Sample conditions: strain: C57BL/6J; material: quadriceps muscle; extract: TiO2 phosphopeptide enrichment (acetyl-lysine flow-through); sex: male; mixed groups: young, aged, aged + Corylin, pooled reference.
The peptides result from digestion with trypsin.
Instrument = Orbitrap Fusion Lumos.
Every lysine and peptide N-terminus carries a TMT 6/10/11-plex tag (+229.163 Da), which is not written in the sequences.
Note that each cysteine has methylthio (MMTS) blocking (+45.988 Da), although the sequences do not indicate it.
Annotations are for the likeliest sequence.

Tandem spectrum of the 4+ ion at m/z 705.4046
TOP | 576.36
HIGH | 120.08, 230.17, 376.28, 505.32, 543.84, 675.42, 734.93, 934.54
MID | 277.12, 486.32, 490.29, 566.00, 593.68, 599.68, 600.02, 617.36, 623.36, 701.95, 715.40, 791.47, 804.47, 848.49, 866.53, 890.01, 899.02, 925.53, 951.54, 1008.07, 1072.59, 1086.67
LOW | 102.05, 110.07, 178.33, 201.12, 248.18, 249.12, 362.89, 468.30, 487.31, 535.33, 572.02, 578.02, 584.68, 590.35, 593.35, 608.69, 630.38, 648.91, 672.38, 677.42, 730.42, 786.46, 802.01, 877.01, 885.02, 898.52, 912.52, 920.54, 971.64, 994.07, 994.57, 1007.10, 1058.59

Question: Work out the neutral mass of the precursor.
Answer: The calculation (m/z − 1.00728) × 4 returns 2817.589 Da.

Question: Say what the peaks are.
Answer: 376.28 [y1 +K] | 505.32 [y2 +E] | 576.36 [y3 +A] | 675.42 [y4 +V] | 804.47 [y5 +E] | 951.54 [y6 +F] | 971.64 [b4] | 486.32 [b4++] | 1086.67 [b5 +D] | 543.84 [b5++] | 362.89 [b5+++] | 648.91 [b7++ +PI] | 677.42 [b8++ +G] | 734.93 [b9++ +N[Deamidated]] | 490.29 [b9+++] | 791.47 [b10++ +L] | 848.49 [b11++ +N] | 566.00 [b11+++] | 899.02 [b12++ +T] | 599.68 [b12+++] | 934.54 [b13++ +A] | 623.36 [b13+++] | 1008.07 [b14++ +F] | 672.38 [b14+++] | 1072.59 [b15++ +E] | 715.40 [b15+++] | 487.31 [y2-H2O] | 786.46 [y5-H2O] | 535.33 [b5-NH3++] | 890.01 [b12-H2O++] | 925.53 [b13-H2O++] | 249.12 [int(FE-CO)] | 277.12 [int(FE)] | 102.05 [imm(E)] | 120.08 [imm(F)] | 230.17 [tag ion] | 600.02 [b12+++ 13C]

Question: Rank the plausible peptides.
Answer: LRKDDPIGN[Deamidated]LNTAFEVAEK (prob. 98%)

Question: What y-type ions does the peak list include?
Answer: y1, y2, y3, y4, y5 and y6.

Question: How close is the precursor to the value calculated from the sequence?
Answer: The theoretical value, m/z 705.4034, yields a relative error of +1.7 ppm.

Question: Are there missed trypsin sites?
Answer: Cleavage was missed after R2 and K3, for a total of 2.

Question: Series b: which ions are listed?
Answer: b4, b5, b7, b8, b9, b10, b11, b12, b13, b14 and b15.